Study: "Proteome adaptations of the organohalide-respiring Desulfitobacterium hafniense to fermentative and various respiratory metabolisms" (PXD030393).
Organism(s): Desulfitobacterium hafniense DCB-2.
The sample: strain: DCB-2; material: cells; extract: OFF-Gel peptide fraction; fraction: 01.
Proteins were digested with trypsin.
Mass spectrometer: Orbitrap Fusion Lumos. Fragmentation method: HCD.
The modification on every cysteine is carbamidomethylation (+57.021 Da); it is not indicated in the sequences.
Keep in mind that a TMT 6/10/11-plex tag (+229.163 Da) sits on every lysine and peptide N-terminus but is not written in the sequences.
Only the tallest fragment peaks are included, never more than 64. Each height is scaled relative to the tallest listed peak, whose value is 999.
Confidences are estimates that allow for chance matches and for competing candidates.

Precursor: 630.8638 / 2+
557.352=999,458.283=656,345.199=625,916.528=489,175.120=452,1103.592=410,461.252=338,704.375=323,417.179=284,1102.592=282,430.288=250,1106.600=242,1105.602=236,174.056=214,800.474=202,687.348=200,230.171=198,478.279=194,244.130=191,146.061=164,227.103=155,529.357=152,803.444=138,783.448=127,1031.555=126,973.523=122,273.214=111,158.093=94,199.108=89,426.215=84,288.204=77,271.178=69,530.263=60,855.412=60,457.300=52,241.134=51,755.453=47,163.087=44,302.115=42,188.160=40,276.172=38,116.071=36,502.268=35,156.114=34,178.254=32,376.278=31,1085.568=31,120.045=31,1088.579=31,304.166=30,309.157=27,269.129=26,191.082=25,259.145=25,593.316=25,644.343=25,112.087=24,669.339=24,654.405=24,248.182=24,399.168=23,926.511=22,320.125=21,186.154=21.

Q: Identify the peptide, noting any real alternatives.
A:
1) DIVPEW[+3.9949]LR (prob. 90%)

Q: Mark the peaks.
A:
  175.12 y1
  288.20 y2
  478.28 y3
  304.17 y4²⁺
  704.38 y5
  803.44 y6
  916.53 y7
  345.20 b1
  458.28 b2
  557.35 b3
  654.41 b4
  783.45 b5
  973.52 b6
  158.09 y1-NH3
  271.18 y2-NH3
  461.25 y3-NH3
  687.35 y5-NH3
  430.29 a2
  529.36 a3
  755.45 a5
  199.11 PE-CO internal
  227.10 PE internal
  302.12 EW[+3.9949]-H2O internal
  320.13 EW[+3.9949] internal
  399.17 PEW[+3.9949]-H2O internal
  417.18 PEW[+3.9949] internal
  530.26 PEW[+3.9949]L internal
  112.09 immonium R-NH3
  230.17 whole tag

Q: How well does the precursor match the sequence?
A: The calculated m/z equals 630.8611; accordingly, the error equals +4.3 ppm.

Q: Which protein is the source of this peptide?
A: Chaperone protein HtpG (htpG, Q24VT7), residues 300 to 307.